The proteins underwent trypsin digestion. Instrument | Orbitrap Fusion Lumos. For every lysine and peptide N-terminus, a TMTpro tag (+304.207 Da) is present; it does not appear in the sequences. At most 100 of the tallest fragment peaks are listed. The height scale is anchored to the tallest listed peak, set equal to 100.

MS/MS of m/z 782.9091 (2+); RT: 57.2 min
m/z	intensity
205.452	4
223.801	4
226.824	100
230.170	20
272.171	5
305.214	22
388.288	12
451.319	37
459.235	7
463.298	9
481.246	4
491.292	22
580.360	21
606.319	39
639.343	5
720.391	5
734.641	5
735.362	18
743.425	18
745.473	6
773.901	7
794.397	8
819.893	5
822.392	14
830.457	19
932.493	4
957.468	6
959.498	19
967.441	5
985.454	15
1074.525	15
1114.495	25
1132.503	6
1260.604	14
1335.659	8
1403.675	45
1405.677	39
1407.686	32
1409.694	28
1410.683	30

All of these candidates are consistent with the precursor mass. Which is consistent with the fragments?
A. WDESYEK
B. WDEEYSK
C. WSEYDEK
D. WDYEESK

Select A (WDESYEK). In terms of matched b and y ions, the counts are 12 for A, 8 for B, 6 for C and 6 for D.

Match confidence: very high, 99%
Interpreted peaks:
606.32: b2
451.32: y1
1114.50: b6
305.21: tag ion
491.29: b1
580.36: y2
830.46: y4
959.50: y5
735.36: b3
743.43: y3
1074.53: y6
985.45: b5
822.39: b4
463.30: a1
794.40: a4
773.90: precursor-H2O++
957.47: a5
967.44: b5-H2O